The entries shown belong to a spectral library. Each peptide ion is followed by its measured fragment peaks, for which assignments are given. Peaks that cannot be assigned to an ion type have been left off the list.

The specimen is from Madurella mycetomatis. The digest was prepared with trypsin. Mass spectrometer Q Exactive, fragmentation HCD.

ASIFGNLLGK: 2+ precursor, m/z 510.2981
141.066 8 b2-H2O
147.113 34 y1
159.076 25 b2
186.123 17 y2-H2O
187.107 17 y2-NH3
204.134 78 y2
254.150 37 b3-H2O
285.156 67 int. GNL
317.218 83 y3
319.140 100 int. FGN
398.241 15 int. GNLL
419.226 11 b4
430.304 15 y4
432.224 44 int. IFGN
601.367 87 y6
748.435 88 y7
How sure: 99%

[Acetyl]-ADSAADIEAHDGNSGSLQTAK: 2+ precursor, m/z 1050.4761
147.113 28 y1
201.124 9 y2-NH3
218.150 24 y2
229.082 20 b2
288.119 21 a3
298.103 92 b3-H2O
316.115 25 b3
319.197 27 y3
369.140 100 b4-H2O
387.150 97 b4
430.231 15 y4-NH3
447.251 14 y4
458.188 46 b5
573.215 15 b6
686.296 18 b7
962.491 27 y10
1214.572 26 y12
1713.827 16 y17
How sure: 99%